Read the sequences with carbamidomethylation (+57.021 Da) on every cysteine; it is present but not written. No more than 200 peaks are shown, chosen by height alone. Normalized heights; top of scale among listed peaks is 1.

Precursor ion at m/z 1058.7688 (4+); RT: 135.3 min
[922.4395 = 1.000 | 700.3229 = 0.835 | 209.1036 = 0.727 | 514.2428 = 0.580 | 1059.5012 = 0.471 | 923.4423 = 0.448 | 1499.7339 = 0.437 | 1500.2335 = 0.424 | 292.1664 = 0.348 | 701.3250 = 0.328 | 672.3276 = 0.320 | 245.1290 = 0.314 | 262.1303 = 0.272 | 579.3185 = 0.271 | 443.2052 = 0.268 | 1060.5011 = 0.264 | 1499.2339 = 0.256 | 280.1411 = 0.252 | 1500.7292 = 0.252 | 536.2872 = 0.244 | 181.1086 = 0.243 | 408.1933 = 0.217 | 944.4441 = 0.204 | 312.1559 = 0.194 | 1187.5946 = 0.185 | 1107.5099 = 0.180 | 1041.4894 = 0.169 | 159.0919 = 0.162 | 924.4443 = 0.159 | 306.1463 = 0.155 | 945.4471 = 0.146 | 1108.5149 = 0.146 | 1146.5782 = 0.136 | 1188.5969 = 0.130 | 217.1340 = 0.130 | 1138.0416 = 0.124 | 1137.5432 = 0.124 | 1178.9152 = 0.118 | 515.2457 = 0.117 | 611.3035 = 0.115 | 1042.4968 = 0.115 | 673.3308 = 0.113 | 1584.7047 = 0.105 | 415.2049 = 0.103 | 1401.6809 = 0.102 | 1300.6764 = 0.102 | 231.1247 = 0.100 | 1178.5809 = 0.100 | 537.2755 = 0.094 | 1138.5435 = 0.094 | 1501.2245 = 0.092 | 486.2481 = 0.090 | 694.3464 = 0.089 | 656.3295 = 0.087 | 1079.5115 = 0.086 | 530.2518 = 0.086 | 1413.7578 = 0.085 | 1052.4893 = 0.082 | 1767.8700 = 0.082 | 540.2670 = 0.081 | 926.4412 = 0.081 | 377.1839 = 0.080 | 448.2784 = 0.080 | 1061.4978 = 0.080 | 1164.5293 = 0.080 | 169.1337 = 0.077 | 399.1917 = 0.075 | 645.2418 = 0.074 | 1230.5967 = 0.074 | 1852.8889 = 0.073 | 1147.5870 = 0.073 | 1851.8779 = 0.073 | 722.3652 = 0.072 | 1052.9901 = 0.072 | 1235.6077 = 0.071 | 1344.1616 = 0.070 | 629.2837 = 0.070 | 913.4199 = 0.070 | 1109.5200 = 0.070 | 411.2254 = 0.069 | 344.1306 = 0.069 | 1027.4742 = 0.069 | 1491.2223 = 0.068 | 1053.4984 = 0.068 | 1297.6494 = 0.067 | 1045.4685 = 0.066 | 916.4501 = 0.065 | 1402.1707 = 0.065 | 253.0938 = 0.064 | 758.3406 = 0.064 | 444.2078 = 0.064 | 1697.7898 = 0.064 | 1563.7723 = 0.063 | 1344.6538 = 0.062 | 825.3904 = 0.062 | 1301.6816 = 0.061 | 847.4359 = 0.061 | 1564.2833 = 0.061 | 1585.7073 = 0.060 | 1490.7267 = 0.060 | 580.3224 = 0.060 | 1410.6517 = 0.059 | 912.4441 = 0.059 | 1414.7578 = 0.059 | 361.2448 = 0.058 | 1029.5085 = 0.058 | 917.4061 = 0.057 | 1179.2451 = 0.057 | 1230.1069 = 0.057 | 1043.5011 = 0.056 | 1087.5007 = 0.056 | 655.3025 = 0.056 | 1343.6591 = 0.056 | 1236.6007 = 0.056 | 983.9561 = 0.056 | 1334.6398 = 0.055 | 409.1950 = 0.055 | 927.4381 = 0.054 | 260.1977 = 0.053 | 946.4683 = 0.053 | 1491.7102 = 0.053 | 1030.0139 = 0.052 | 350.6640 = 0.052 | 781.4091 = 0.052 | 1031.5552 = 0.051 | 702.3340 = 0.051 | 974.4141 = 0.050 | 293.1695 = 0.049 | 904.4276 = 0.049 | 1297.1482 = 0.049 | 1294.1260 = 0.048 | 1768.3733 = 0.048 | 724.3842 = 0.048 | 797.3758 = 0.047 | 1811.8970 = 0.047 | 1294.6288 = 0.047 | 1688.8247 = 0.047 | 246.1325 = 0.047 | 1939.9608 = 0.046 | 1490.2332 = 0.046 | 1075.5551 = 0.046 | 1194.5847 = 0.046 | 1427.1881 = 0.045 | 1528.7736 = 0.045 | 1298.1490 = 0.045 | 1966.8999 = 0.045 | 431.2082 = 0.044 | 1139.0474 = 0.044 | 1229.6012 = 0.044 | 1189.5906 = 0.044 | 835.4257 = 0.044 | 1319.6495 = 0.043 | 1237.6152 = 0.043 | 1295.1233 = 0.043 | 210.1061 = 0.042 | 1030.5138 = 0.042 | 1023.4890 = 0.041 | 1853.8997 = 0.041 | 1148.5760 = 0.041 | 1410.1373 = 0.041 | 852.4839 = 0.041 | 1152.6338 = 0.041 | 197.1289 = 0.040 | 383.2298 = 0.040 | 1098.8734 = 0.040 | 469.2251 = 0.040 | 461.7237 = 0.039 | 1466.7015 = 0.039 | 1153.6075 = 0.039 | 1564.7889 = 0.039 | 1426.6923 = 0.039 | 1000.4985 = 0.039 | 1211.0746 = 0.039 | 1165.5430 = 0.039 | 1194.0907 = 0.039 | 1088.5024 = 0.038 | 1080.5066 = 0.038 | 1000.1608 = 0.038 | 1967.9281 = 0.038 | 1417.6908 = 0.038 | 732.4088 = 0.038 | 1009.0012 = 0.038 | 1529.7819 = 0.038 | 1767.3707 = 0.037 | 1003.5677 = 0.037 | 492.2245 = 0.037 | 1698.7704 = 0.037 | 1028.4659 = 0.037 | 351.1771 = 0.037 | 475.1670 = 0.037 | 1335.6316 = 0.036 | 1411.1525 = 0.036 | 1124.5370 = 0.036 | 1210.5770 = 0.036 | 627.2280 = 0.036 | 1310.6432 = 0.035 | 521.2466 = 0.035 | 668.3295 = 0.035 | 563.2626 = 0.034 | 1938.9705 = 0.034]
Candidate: HAAYAWPFYKPVDVEALGLHDYCDIIKHPMDMSTIK 99%
Formula: C195H287N47O53S3; Precursor error: +2.2 ppm; Intensity explained: 72%; Cleavages seen: 29 of 35; Neutral mass: 4231.046 Da
Assignments: immonium W (159.09), int PV-CO (169.13), a2 (181.11), int PV (197.13), b2 (209.10), b2 13C (210.11), int PF-CO (217.13), int PF (245.13), int PF 13C (246.13), int HD (253.09), y2 (260.20), b3-H2O (262.13), b3 (280.14), int YK (292.17), int YK 13C (293.17), int AAY (306.15), int PVD (312.16), int PMD (344.13), b6++ (350.66), y3 (361.24), int AAYA (377.18), b7++ (399.19), int PFY (408.19), int PFY 13C (409.20), int PVDV (411.23), int WPF (431.21), b4 (443.21), b4 13C (444.21), y4 (448.28), y8++ (461.72), int PMDM (475.17), a5 (486.25), int AYAW (492.22), b5 (514.24), b5 13C (515.25), y9-H2O++ (521.25), y9++ (530.25), int PFYK (536.29), int PVDVE (540.27), y5 (579.32), y5 13C (580.32), int PVDVEA (611.30), a6 (672.33), a6 13C (673.33), y6 (694.35), b6 (700.32), b6 13C (701.33), b6 13C2 (702.33), int PFYKPV (732.41), b7 (797.38), y7 (825.39), y8-H2O (904.43), a8 (916.45), y8 (922.44), y8 13C (923.44), y8 13C2 (924.44), y15++ (926.44), b8 (944.44), b8 13C (945.45), y16++ (983.96), y9-H2O (1041.49), y9-H2O 13C (1042.50), y9-H2O 13C2 (1043.50), y17++ (1052.49), y17++ 13C (1052.99), y17++ 13C2 (1053.50), a9 (1079.51), a9 13C (1080.51), b9 (1107.51), b9 13C (1108.51), b9 13C2 (1109.52), y19++ (1137.54), y19++ 13C (1138.04), y19++ 13C2 (1138.54), y19++ 13C3 (1139.05), y10 (1187.59), y10 13C (1188.60), y10 13C2 (1189.59), y20++ (1194.09), y20++ 13C (1194.58), y21++ (1229.60), y21++ 13C (1230.11), b10 (1235.61), b10 13C (1236.60), y22++ (1294.13), y22++ 13C (1294.63), y22++ 13C2 (1295.12), y11 (1300.68), y11 13C (1301.68), y23++ (1343.66), y23++ 13C (1344.16), y23++ 13C2 (1344.65), y12 (1413.76), y12 13C (1414.76), b25++ (1466.70), y26-H2O++ (1490.23), y26-H2O++ 13C (1490.73), y26-H2O++ 13C2 (1491.22), y26++ (1499.23), y26++ 13C (1499.73), y26++ 13C2 (1500.23), y26++ 13C3 (1500.73), y14 (1688.82), y15 (1851.88), y15 13C (1852.89), y15 13C2 (1853.90), y16 (1966.90)

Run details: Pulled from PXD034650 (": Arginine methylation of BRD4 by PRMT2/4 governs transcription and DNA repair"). The biological material was derived from Homo sapiens. The sample: strain: HEK293T; material: Myc-BRD4 immunoprecipitate gel band; genotype: overexpression of Myc-BRD4. Cleaved with trypsin. Recorded with HCD fragmentation (instrument: Orbitrap Fusion Lumos).